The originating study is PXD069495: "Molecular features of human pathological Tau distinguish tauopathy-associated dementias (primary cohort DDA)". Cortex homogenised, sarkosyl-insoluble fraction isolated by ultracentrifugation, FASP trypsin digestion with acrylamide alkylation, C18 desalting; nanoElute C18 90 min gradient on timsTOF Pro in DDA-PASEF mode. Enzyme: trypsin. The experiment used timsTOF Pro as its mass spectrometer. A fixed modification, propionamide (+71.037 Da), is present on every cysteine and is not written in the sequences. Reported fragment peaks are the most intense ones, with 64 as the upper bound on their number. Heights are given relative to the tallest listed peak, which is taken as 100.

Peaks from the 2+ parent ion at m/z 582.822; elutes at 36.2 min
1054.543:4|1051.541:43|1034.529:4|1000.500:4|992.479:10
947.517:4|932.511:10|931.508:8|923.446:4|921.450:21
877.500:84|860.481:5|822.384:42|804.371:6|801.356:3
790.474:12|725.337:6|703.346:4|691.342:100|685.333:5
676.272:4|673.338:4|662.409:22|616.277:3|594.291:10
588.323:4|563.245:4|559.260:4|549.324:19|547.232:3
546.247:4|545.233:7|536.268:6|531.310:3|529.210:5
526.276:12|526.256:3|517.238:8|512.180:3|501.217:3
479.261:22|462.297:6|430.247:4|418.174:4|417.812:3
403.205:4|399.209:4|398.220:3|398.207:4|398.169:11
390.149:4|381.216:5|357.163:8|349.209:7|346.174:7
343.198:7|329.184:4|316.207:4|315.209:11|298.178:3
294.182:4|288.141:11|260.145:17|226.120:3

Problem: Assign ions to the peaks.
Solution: 349.21 = y3, 462.30 = y4, 549.32 = y5, 662.41 = y6, 790.47 = y7, 877.50 = y8, 1051.54 = y9, 526.28 = y9^2, 288.14 = b2, 703.35 = b6, 531.31 = y5-H2O, 860.48 = y8-NH3, 430.25 = y8-H2O^2, 1034.53 = y9-NH3, 357.16 = b3-H2O, 685.33 = b6-H2O, 260.15 = a2, 329.18 = internal-SQL

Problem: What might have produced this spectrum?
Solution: ICSQLSLTTK, 99%

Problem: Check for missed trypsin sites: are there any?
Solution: None present.

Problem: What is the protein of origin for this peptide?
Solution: Secernin-1 (SCRN1, Q12765), residues 187 to 196.

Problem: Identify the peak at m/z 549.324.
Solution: That peak, m/z 549.324, is y5: the last 5 residues (SLTTK), charge 1+.

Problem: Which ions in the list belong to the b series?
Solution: b2 and b6.